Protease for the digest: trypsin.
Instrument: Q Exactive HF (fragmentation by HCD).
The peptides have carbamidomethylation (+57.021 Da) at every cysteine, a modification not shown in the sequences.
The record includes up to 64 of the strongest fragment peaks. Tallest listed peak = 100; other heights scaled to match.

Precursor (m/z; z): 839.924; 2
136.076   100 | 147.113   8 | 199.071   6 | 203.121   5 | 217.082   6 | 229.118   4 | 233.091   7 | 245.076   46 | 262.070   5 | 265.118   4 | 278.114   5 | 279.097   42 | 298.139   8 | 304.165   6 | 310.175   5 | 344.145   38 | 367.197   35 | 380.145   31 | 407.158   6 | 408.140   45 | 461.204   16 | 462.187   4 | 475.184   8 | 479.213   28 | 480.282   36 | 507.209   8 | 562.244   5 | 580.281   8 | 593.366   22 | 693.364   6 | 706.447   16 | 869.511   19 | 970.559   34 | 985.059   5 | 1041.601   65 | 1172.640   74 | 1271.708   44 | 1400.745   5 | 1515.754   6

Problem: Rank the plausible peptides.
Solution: YN[Deamidated]EVMATYLLLGYK (good, 90%)

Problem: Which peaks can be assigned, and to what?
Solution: 147.11 y1, 310.18 y2, 367.20 y3, 480.28 y4, 593.37 y5, 706.45 y6, 869.51 y7, 970.56 y8, 1041.60 y9, 1172.64 y10, 1271.71 y11, 1400.75 y12, 279.10 b2, 408.14 b3, 507.21 b4, 262.07 b2-17, 380.15 a3, 479.21 a4, 217.08 internal-N[Deamidated]E-28, 229.12 internal-EV, 245.08 internal-N[Deamidated]E, 265.12 internal-TY, 344.15 internal-N[Deamidated]EV, 475.18 internal-N[Deamidated]EVM, 136.08 imm Y

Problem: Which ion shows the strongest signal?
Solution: That peak, m/z 136.076, is imm Y: the immonium ion of tyrosine.